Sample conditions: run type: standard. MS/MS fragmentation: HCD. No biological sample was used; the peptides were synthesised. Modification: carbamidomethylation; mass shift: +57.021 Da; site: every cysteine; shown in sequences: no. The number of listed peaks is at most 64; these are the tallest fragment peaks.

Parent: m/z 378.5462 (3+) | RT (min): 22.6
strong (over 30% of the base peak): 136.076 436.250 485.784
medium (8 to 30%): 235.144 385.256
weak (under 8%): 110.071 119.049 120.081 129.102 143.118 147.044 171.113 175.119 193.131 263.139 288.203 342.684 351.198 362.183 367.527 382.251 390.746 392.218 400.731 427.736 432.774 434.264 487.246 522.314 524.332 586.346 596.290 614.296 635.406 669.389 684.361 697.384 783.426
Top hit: YVAVCRPLR (99%)
Calculated mass: 1132.6175 Da
Precursor mass error: -0.7 ppm
Intensity explained: 89%
Order not shown by the fragments: C5-R6
Matched peaks: 436.25 = y7++, 136.08 = imm Y, 485.78 = y8++, 235.14 = a2+, 385.26 = y3+, 684.36 = y5-NH3+, 175.12 = y1+, 400.73 = y6++, 143.12 = VA-CO internal, 193.13 = y3++, 263.14 = b2+, 351.20 = y5++, 171.11 = VA internal, 427.74 = y7-NH3++, 342.68 = y5-NH3++, 392.22 = y6-NH3++, 288.20 = y2+, 487.25 = AVCR internal, 524.33 = y4-NH3+, 783.43 = y6-NH3+